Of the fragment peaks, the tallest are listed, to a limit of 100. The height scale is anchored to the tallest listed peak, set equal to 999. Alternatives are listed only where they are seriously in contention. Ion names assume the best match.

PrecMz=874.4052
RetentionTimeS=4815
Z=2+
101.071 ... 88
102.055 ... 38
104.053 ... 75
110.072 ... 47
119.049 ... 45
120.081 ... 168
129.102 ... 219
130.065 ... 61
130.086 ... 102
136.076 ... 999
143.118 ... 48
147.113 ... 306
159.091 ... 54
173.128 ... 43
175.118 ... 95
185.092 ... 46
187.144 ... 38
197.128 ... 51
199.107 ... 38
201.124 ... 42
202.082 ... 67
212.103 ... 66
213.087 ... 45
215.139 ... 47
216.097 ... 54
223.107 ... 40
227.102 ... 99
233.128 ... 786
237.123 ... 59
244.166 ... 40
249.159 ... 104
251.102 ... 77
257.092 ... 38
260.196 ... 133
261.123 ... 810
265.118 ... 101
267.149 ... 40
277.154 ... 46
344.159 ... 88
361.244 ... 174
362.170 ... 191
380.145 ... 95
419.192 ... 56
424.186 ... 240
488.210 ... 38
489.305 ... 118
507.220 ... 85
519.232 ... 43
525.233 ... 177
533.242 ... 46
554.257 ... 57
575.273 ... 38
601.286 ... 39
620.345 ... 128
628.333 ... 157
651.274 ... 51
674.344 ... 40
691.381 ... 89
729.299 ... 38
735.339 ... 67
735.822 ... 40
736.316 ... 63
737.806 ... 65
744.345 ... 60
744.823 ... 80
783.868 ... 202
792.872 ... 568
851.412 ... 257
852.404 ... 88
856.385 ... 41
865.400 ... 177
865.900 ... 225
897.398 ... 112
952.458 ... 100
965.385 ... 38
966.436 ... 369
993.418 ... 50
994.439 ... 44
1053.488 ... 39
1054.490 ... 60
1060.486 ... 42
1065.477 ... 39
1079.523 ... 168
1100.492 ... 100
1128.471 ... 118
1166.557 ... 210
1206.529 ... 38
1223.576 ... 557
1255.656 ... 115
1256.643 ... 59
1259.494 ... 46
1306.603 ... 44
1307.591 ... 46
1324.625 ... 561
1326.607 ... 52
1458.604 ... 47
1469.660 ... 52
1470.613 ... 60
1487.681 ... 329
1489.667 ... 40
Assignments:
101.071  imm(Q)
104.053  imm(M)
129.102  y1-H2O
130.086  y1-NH3
136.076  imm(Y)
147.113  y1
173.128  internal SI-CO
187.144  internal TL-CO
197.128  internal TL-H2O
201.124  internal SI
215.139  internal TL
233.128  a2
237.123  internal YT-CO
260.196  y2
261.123  b2
265.118  internal YT
344.159  internal PYT-H2O
361.244  y3
362.170  internal PYT
419.192  internal PYTG
424.186  b3
489.305  y4
507.220  b4-H2O
525.233  b4
575.273  y10-NH3^2
620.345  y5
651.274  b6-H2O
691.381  y6
735.339  y13-H2O^2
744.345  y13^2
783.868  y14-H2O^2
792.872  y14^2
851.412  y7
865.400  parent-H2O^2
865.900  parent-NH3^2
897.398  b8
966.436  y8
1079.523  y9
1128.471  b10
1166.557  y10
1223.576  y11
1259.494  b11
1306.603  y12-H2O
1307.591  y12-NH3
1324.625  y12
1470.613  b13-H2O
1487.681  y13
Candidate peptides:
#1 YPYTGSIDC[Carbamidomethyl]AMQTLK	confident, 99%
Elemental formula: C76H118N18O25S2
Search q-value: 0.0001
Protein: Uncharacterized protein (AXG93_1615s1000, A0A176VUL2)
Order not fixed by the main ion series: none

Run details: The biological material was derived from Marchantia polymorpha. Sample details: run type: fraction series; material: thallus with rhizoids; pooled conditions: Tak-1, Tak-2, Mpfer-1, Mpmri-1; extract: strong cation exchange fractionation; fraction: SCX fraction 7. The digesting enzyme was trypsin. Spectra were acquired by HCD fragmentation; the instrument was Q Exactive Plus.